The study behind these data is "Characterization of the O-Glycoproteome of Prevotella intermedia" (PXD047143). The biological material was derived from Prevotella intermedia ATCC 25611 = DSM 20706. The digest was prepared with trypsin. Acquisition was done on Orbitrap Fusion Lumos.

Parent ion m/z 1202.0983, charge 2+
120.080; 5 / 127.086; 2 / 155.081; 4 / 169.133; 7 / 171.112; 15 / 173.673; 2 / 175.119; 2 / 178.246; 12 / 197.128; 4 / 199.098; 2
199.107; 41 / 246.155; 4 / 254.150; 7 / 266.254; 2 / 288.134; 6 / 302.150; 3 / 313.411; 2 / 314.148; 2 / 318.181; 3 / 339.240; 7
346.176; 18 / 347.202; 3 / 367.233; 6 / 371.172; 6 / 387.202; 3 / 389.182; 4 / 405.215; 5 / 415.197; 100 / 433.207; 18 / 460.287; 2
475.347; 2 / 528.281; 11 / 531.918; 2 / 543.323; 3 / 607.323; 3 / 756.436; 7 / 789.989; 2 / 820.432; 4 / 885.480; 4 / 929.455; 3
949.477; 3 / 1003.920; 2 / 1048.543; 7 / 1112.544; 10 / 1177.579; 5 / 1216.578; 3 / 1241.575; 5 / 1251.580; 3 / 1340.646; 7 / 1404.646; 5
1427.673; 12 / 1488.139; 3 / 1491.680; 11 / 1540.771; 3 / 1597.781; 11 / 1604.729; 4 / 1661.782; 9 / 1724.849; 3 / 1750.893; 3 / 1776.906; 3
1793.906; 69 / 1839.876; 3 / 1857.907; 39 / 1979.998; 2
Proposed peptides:
* [Delta:H(2)C(2)]-TAFSIPVGISYEYENVM[Oxidation]LTAR | fairly high, 90%
Modified residues: an acetaldehyde adduct on the N-terminus and oxidation on M17
Mass error: -0.3 ppm
Backbone bonds with an ion: 16 of 20
Order not fixed by the main ion series: T1-A2, P6-V7, G8-I9, N15-V16
Annotation:
  120.080 immonium F
  169.133 PV-CO internal
  171.112 a2
  175.119 y1
  197.128 PV internal
  199.107 b2
  246.155 y2
  254.150 PVG internal
  318.181 a3
  346.176 b3
  347.202 y3
  367.233 IPVG internal
  405.215 a4
  415.197 b4-H2O
  433.207 b4
  460.287 y4
  528.281 b5-H2O
  543.323 y5-CH4SO
  607.323 y5
  756.436 y7-CH4SO
  820.432 y7
  885.480 y8-CH4SO
  929.455 y16++
  949.477 y8
  1048.543 y9-CH4SO
  1112.544 y9
  1177.579 y10-CH4SO
  1241.575 y10
  1340.646 y11-CH4SO
  1404.646 y11
  1427.673 y12-CH4SO
  1491.680 y12
  1540.771 y13-CH4SO
  1597.781 y14-CH4SO
  1661.782 y14
  1793.906 y16-CH4SO
  1857.907 y16